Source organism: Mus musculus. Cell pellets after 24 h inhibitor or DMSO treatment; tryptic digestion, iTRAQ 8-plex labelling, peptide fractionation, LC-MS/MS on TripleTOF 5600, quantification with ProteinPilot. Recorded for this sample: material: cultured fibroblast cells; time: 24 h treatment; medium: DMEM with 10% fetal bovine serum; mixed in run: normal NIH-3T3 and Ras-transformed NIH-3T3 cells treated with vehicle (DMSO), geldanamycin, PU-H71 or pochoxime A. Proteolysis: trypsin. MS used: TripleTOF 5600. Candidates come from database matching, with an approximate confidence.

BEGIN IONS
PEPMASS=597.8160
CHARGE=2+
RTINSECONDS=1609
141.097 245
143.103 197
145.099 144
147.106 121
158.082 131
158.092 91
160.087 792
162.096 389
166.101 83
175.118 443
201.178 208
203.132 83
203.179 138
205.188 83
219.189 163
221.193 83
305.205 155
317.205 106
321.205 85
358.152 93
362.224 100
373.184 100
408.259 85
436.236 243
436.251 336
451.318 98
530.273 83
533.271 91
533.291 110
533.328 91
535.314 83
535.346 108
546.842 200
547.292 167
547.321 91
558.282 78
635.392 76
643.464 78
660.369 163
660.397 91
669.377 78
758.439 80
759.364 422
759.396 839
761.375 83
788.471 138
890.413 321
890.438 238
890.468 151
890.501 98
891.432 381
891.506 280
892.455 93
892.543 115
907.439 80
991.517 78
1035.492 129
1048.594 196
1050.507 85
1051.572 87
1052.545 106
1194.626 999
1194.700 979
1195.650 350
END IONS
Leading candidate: [+304.2054]-MPEMNIR, good
Elemental formula: C43[13C]7H87N14[15N]O14S2; Calculated monoisotopic mass: 1193.6204 Da; Error: -2.4 ppm; Matched intensity: 18%; Bonds covered: 4 of 6; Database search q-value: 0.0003; From protein: AHNAK nucleoprotein (Ahnak, E9Q616); Measured neutral mass: 1193.617 Da; Order not shown by the fragments: P2-E3, M4-N5
Assignments: 175.118: y1 | 533.291: y4 | 759.396: y6 | 436.251: b1 | 907.439: b5 | 158.092: y1-NH3 | 890.413: b5-NH3 | 408.259: a1